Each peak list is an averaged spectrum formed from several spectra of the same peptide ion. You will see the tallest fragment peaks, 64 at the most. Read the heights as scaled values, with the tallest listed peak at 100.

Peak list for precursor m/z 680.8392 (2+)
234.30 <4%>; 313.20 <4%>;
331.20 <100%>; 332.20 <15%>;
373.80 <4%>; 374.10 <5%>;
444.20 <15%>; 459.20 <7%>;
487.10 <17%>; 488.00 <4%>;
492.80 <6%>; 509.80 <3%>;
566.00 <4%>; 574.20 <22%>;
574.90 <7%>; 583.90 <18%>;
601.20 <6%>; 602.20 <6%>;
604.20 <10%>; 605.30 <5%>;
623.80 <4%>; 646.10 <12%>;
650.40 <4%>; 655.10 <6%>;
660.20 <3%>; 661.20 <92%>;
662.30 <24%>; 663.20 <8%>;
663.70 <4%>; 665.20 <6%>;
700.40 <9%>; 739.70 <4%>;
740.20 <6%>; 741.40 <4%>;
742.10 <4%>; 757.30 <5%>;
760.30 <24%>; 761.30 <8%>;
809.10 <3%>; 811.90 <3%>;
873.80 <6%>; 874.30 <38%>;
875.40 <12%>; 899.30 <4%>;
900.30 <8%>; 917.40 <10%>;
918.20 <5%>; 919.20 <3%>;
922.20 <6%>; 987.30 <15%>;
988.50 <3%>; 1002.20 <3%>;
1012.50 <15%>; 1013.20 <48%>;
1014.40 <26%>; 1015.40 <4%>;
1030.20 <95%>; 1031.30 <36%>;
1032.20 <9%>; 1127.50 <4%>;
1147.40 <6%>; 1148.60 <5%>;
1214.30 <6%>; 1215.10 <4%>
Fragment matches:
444.20 y4
604.20 y5
661.20 y6
760.30 y7
874.30 y8
987.30 y9
1147.40 y10
574.20 y10(2+)
623.80 y11(2+)
374.10 b4
487.10 b5
601.20 b6
700.40 b7
757.30 b8
917.40 b9
1030.20 b10
1127.50 b11
740.20 b8-NH3
899.30 b9-H2O
900.30 b9-NH3
1012.50 b10-H2O
459.20 a5
331.20 y3 or y6(2+)
488.00 b5 M+1
605.30 y5 M+1
662.30 y6 M+1
761.30 y7 M+1
875.40 y8 M+1
1031.30 b10 M+1
1148.60 y10 M+1
Top hit: GGVC[+57.0215]LNVGC[+57.0215]IPSK
Reliability: 99%
Elemental formula: C56H97N17O18S2; Calculated monoisotopic mass: 1359.6639 Da; Explained intensity: 71%; Order not shown by the fragments: S12-K13

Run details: Organism of origin: Escherichia coli. Fragmentation: CID. Expect fragment mass errors of up to 0.5 m/z.